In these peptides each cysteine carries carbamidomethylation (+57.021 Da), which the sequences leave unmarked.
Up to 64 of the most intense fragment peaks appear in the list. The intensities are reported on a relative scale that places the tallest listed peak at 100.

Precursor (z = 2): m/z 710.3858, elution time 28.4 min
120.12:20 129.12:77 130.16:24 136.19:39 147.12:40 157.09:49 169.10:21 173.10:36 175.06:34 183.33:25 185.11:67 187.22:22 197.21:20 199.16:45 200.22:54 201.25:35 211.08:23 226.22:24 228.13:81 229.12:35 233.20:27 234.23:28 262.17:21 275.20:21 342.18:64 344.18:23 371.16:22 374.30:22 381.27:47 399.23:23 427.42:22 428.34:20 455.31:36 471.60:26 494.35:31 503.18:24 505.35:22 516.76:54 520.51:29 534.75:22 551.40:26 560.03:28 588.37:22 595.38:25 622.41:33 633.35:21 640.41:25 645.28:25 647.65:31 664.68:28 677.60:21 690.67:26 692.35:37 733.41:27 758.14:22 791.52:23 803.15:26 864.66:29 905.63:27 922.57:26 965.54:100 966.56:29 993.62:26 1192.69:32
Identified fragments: 147.12 (y1 +K) | 234.23 (y2 +S) | 381.27 (y3 +F) | 494.35 (y4 +I) | 622.41 (y6 +GA) | 965.54 (y9 +TNQ) | 1192.69 (y11 +NI) | 228.13 (b2 +IN) | 342.18 (b3 +N) | 455.31 (b4 +I) | 129.12 (y1-H2O) | 733.41 (y7-NH3) | 211.08 (b2-NH3) | 200.22 (a2) | 120.12 (immonium F) | 966.56 (y9 13C)
Matches:
#1 INNITNQGAIFSK - 0.99
Chemical formula: C62H102N18O20 | Calculated monoisotopic mass: 1418.7518 Da | Cleavages seen: 8 of 12 | Protein: Elongation factor Ts (tsf, P57326) | Position in protein: 54-66 | Order taken from the database: I1-N2, T5-Q7, G8-A9

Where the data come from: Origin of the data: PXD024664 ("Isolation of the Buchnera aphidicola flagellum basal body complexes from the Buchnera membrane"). Sample origin: Buchnera aphidicola str. APS (Acyrthosiphon pisum). Experimental condition: strain: APS (symbiont of Acyrthosiphon pisum); material: Buchnera cells isolated from pea aphids; host: Acyrthosiphon pisum line LSR1, 4th instar. The enzyme used for digestion was trypsin. The data come from Orbitrap Fusion. Fragment masses are of low resolution, good to about 0.5 m/z.